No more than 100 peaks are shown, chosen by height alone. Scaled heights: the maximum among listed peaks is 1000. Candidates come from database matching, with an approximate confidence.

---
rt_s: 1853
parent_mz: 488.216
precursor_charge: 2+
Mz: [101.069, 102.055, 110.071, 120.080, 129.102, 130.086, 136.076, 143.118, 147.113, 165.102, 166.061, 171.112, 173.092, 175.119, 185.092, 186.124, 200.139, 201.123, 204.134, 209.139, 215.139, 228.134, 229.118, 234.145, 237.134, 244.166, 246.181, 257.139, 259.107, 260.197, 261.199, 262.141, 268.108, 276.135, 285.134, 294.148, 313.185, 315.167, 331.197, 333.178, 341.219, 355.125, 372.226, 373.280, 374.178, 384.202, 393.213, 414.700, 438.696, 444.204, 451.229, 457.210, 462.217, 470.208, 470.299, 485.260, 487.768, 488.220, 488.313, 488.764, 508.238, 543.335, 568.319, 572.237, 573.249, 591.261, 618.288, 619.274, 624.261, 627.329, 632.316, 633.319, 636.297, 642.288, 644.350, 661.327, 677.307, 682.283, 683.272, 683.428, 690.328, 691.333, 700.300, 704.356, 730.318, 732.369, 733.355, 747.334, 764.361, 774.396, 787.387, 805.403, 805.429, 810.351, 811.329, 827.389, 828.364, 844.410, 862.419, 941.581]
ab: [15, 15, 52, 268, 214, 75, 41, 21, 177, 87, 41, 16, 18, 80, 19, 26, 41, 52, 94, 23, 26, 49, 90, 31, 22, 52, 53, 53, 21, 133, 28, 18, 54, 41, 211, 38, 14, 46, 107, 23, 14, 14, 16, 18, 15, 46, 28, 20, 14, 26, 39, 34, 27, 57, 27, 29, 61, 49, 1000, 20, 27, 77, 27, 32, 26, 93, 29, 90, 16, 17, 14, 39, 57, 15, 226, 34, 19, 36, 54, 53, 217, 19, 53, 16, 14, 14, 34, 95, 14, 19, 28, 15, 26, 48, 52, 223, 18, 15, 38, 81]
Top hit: FQQDYM[Oxidation]K
Assignment confidence: 0.99
Modified residues: oxidation on M6 | Elemental formula: C43H62N10O14S | Matched intensity: 22% | Bond coverage: 5 of 6 | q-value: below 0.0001
Ion assignments: immonium F = 120.080 | y(1)-H2O = 129.102 | y(1) = 147.113 | y(1)-NH3 = 130.086 | y(5)-CH4SO = 636.297 | y(5)-NH3 = 683.272 | y(5) = 700.300 | y(6)-NH3 = 811.329 | y(6)-H2O = 810.351 | b(2) = 276.135 | immonium Y = 136.076 | y(2) = 294.148 | b(5) = 682.283 | y(3) = 457.210 | y(4) = 572.237 | y(3)-CH4SO = 393.213 | y(4)-CH4SO = 508.238 | b(2)-NH3 = 259.107 | y(6)-CH4SO = 764.361
Further peaks fit a co-eluting peptide: FHVEEEGK, charge 2, m/z 487.73; its peaks: y(2) = 204.134 | b(2) = 285.134 | y(3) = 333.178 | b(3) = 384.202 | y(4) = 462.217 | y(5) = 591.261 | b(5) = 642.288 | y(6) = 690.328 | y(7) = 827.389

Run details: Sample conditions: organism: Cuerna striata; material: spermatostyles (pooled from several males); extract: SDS-PAGE gel slice, in-gel tryptic digest; fraction: gel slice 2. Digestion: trypsin. Recorded on Orbitrap Fusion Lumos.